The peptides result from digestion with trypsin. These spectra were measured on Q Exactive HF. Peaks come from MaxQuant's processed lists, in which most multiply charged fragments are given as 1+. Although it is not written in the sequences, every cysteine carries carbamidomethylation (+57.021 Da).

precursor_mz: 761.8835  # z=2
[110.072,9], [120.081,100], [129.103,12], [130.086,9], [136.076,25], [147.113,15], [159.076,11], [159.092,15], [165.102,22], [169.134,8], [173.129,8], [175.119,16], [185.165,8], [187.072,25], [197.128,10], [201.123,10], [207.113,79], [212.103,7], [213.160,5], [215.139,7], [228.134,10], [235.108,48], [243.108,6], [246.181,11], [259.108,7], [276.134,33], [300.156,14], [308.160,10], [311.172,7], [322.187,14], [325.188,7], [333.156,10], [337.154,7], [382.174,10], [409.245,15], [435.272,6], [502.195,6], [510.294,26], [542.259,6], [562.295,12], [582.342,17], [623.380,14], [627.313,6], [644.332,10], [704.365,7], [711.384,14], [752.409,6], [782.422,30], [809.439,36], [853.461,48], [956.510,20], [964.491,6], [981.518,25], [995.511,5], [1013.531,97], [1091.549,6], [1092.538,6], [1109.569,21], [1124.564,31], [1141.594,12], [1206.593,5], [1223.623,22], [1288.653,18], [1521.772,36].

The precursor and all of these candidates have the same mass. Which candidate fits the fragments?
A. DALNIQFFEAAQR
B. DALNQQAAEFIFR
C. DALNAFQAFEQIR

The answer is B.

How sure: very high
Fragment annotation: y1 (175.12), y2 (322.19), y3 (435.27), y4 (582.34), y5 (711.38), y6 (782.42), y7 (853.46), y8 (981.52), y9 (1109.57), y10 (1223.62), b2 (187.07), b3 (300.16), b5 (542.26), y8-NH3 (964.49), y10-NH3 (1206.59), a2 (159.08), imm F (120.08)
Another precursor seems to contribute: SFFQGFGEITYVK/2 at m/z 761.88, with y1 (147.11), b2 (235.11), y2 (246.18), b3 (382.17), y3 (409.25), y4 (510.29), y5 (623.38), y7 (809.44), y8 (956.51), y9 (1013.53), y10 (1141.59), y11 (1288.65)